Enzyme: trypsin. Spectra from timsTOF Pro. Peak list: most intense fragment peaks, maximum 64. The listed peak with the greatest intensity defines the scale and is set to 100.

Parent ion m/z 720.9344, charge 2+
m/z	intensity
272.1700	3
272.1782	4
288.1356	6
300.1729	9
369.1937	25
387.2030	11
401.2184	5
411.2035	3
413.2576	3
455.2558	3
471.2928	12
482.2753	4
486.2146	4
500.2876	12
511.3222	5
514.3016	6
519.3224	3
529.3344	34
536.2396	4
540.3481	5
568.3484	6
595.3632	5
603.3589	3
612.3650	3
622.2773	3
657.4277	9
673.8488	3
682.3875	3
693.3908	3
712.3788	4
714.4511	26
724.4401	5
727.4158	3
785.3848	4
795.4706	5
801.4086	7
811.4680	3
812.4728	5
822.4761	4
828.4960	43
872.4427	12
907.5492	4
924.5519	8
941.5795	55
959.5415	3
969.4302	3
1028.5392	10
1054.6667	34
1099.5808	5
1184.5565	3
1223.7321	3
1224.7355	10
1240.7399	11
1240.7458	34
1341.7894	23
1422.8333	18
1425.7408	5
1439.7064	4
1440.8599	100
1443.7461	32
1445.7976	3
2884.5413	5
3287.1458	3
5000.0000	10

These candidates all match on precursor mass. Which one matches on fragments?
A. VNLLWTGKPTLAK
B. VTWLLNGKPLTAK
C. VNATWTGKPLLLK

VTWLLNGKPLTAK (B). Number of matched b and y ions: 7 for A, 13 for B and 1 for C.

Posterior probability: 0.99
Ions assigned: internal-WL-CO at 272.1782, internal-TW at 288.1356, internal-WL at 300.1729, b3-H2O at 369.1937, b3 at 387.2030, internal-TWL at 401.2184, internal-WLL at 413.2576, y9^2 at 471.2928, b4-H2O at 482.2753, b4 at 500.2876, y5-H2O at 511.3222, internal-TWLL at 514.3016, y10-NH3^2 at 519.3224, y5 at 529.3344, b5-H2O at 595.3632, b11-H2O^2 at 603.3589, b11^2 at 612.3650, y6 at 657.4277, y7 at 714.4511, b6 at 727.4158, y8-NH3 at 811.4680, y8 at 828.4960, y9-NH3 at 924.5519, y9 at 941.5795, y10 at 1054.6667, y11 at 1240.7399, y12 at 1341.7894, precursor at 1440.8599